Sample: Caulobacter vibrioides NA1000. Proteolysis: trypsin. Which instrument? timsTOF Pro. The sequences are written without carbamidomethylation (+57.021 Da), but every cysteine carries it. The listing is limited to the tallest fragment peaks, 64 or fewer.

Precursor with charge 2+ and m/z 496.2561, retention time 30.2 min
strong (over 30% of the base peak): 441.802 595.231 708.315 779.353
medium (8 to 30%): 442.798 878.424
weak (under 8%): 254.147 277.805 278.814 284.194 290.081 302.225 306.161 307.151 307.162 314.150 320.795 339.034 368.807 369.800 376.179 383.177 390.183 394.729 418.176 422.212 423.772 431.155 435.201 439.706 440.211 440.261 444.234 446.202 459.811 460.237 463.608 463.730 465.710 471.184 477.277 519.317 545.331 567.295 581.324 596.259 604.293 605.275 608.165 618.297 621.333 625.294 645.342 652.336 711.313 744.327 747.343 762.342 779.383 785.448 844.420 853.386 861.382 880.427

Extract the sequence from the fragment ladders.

The precursor m/z of 496.2561 at charge 2+ translates to a neutral mass of 990.498 Da.

y-ion ladder, read starting at the C-terminus, from H2O plus a proton (19.018):
y2 306.161: +287.143 = perhaps M + R, or T + W (order unknown)
y3 435.201: +129.040 = E
y4 595.231: +160.030 = C(+57.02)
y5 708.315: +113.084 = L/I
y6 779.353: +71.038 = A
y7 878.424: +99.071 = V
Delta mass, final y ion to intact peptide (MH+): 113.08 = L/I

Reading, N- to C-terminus: LVALCE[287.143] (unresolved stretches are given as masses). Mass does not tell L from I, so L stands for either.

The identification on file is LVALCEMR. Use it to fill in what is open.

The gap of 287.143 is MR, calculated 287.142.
Total: 990.499 Da calculated, 990.498 Da from the precursor.

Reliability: confident, 99%
Peak annotations:
779.353  y6
595.231  y4
708.315  y5
878.424  y7
284.194  b3
435.201  y3
418.176  y3-NH3
762.342  y6-NH3
290.081  internal CE
306.161  y2
390.183  y6^2
861.382  y7-NH3
439.706  y7^2